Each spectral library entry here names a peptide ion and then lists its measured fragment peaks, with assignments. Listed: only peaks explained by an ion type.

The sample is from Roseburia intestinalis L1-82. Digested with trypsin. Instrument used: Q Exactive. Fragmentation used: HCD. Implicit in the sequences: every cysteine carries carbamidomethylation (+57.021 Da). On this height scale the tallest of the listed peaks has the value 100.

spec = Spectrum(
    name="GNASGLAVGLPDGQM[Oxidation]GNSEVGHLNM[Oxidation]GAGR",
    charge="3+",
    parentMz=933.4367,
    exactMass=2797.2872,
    peaks=[(228.134, 24.3, "int LN"), (232.140, 19.5, "y2"), (240.134, 17.6, "int SGL-H2O"), (242.149, 14.3, "int GLA"), (243.108, 32.5, "b3"), (258.144, 16.8, "int SGL"), (313.114, 13.4, "b4-NH3"), (329.181, 21.6, "int ASGL"), (360.198, 36.4, "y4"), (369.151, 13.3, "b5-H2O"), (370.135, 16.7, "b5-NH3"), (398.166, 16.4, "int PDGQ"), (443.236, 14.5, "y5-CH4SO"), (482.236, 13.5, "b6-H2O"), (483.218, 41.4, "b6-NH3"), (500.246, 21.9, "b6"), (553.273, 14.0, "b7-H2O"), (554.257, 51.4, "b7-NH3"), (557.278, 24.3, "y6-CH4SO"), (571.283, 19.8, "b7"), (621.276, 35.4, "y6"), (653.326, 32.4, "b8-NH3"), (670.358, 35.2, "b8"), (734.363, 22.5, "y7"), (807.422, 10.6, "y8-CH4SO"), (841.885, 31.2, "y17-CH4SO(2+)"), (864.441, 38.0, "y9-CH4SO"), (871.419, 19.2, "y8"), (873.885, 30.9, "y17(2+)"), (928.441, 43.3, "y9"), (947.926, 89.7, "y19-CH4SO(2+)"), (963.514, 14.0, "y10-CH4SO"), (970.921, 13.7, "y19-H2O(2+)"), (971.412, 25.0, "y19-NH3(2+)"), (979.925, 100.0, "y19(2+)"), (1027.508, 17.6, "y10"), (1032.980, 32.9, "b22(2+)"), (1056.467, 14.0, "y21-NH3(2+)"), (1064.978, 47.3, "y21(2+)"), (1082.509, 13.5, "y22-CH4SO(2+)"), (1114.514, 18.3, "y22(2+)"), (1118.030, 13.2, "y23-CH4SO(2+)"), (1150.038, 13.1, "y23(2+)"), (1243.583, 15.7, "y12"), (1414.644, 23.6, "y14")]
)
Confidence: 99%

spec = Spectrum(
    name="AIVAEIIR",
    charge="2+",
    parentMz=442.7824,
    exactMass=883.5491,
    peaks=[(72.081, 60.4, "imm. V"), (84.045, 3.3, "imm. E-H2O"), (86.097, 100.0, "imm. L/I"), (102.055, 3.1, "imm. E"), (112.087, 1.1, "imm. R-NH3"), (143.118, 10.6, "int VA-CO"), (157.133, 95.3, "a2"), (171.113, 10.0, "int VA"), (175.119, 17.8, "y1"), (185.128, 41.1, "b2"), (185.165, 3.0, "int IV-CO"), (199.180, 4.0, "int II-CO"), (201.087, 2.6, "int AE"), (213.160, 1.1, "int IV"), (227.175, 1.9, "int II"), (271.176, 4.6, "y2-NH3"), (284.197, 5.0, "b3"), (288.202, 3.5, "y2"), (300.155, 4.6, "int VAE"), (314.171, 2.5, "int AEI"), (401.286, 9.6, "y3"), (413.239, 3.0, "int IVAE"), (530.329, 15.7, "y4"), (601.366, 34.6, "y5"), (700.434, 44.1, "y6")]
)
Confidence: 99%

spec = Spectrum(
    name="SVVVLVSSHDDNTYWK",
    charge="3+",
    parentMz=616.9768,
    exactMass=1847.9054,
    peaks=[(129.102, 21.7, "y1-H2O"), (130.086, 9.9, "y1-NH3"), (136.076, 15.3, "imm. Y"), (147.113, 15.0, "y1"), (159.092, 20.2, "imm. W"), (159.113, 100.0, "a2"), (171.149, 24.9, "int VV-CO"), (185.165, 28.8, "int VL-CO"), (187.108, 56.7, "b2"), (199.144, 28.3, "int VV"), (213.160, 29.5, "int VL"), (286.176, 24.0, "b3"), (312.228, 15.5, "int VVL"), (316.166, 3.2, "y2-NH3"), (333.192, 18.4, "y2"), (385.243, 4.1, "b4"), (496.256, 4.0, "y3"), (539.735, 8.3, "y8(2+)"), (583.248, 4.3, "y9(2+)"), (626.765, 15.6, "y10(2+)"), (676.300, 13.0, "y11(2+)"), (711.347, 5.2, "y5"), (732.842, 11.2, "y12(2+)"), (733.342, 13.0, "y12(2+) M+1"), (782.374, 5.1, "y13(2+)"), (782.876, 5.7, "y13(2+) M+1"), (826.374, 3.8, "y6"), (831.907, 4.9, "y14(2+)"), (941.398, 7.7, "y7"), (1078.457, 6.2, "y8"), (1165.493, 6.6, "y9"), (1252.522, 15.8, "y10"), (1351.600, 6.8, "y11")]
)
Confidence: 99%